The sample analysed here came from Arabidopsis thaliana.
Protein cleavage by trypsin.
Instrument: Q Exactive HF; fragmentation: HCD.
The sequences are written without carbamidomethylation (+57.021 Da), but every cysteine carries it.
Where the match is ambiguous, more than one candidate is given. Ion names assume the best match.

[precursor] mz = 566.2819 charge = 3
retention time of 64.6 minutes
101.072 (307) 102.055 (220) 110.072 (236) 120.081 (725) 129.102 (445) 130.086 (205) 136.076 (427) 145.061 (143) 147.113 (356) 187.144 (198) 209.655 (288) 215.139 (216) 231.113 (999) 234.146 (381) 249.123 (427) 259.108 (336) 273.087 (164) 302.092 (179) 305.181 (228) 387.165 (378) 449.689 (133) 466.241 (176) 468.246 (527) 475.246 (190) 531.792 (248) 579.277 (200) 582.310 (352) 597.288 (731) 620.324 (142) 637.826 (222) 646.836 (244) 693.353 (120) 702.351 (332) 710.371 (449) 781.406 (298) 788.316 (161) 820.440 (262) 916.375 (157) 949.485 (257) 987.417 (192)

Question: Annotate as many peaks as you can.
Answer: y1 (147.113); y2 (234.146); y5 (620.324); y7 (820.440); y8 (949.485); y8^2 (475.246); y9^2 (531.792); y10^2 (582.310); y11^2 (646.836); y1-18 (129.102); y1-17 (130.086); y8-18^2 (466.241); y11-18^2 (637.826); y12-17^2 (702.351); b2-18 (259.108); b3-18 (387.165); a1 (102.055); a2 (249.123); internal-TL-28 (187.144); internal-TL (215.139); Q immonium (101.072); F immonium (120.081)

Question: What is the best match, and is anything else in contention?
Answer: EFQETLESLKEESK - high, 99%

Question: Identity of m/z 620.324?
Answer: The peak at m/z 620.324 is y5: the last 5 residues (KEESK), charge 1+.